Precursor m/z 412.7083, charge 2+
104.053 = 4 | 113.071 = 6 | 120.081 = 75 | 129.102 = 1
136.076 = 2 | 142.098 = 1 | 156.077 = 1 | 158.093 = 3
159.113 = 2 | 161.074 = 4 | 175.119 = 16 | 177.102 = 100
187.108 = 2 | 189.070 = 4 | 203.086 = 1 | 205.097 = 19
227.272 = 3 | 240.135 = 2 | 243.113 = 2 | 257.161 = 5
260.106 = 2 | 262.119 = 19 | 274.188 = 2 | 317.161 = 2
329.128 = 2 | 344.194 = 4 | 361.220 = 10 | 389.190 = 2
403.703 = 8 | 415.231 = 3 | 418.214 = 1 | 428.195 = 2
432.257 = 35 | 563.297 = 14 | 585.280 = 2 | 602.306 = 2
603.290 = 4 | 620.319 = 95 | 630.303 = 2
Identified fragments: 175.119 is y1, 274.188 is y2, 361.220 is y3, 432.257 is y4, 563.297 is y5, 620.319 is y6, 205.097 is b2, 262.119 is b3, 158.093 is y1-NH3, 257.161 is y2-NH3, 344.194 is y3-NH3, 415.231 is y4-NH3, 602.306 is y6-H2O, 603.290 is y6-NH3, 177.102 is a2, 403.703 is precursor-H2O 2+, 159.113 is int. SV-CO, 161.074 is int. GM-CO, 187.108 is int. SV, 189.070 is int. GM, 203.086 is int. MA, 260.106 is int. GMA, 104.053 is immonium M, 120.081 is immonium F
Potential peptides:
* GFGMASVR - near certain, 99%
Mods: none | Elemental formula: C35H57N11O10S | Precursor mass error: +1.2 ppm | Neutral mass: 823.402 Da | Specificity: one end was not made by the enzyme | Order taken from the database: G1-F2

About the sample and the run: Proteins were cut into peptides with trypsin. The peptide ions were fragmented by HCD.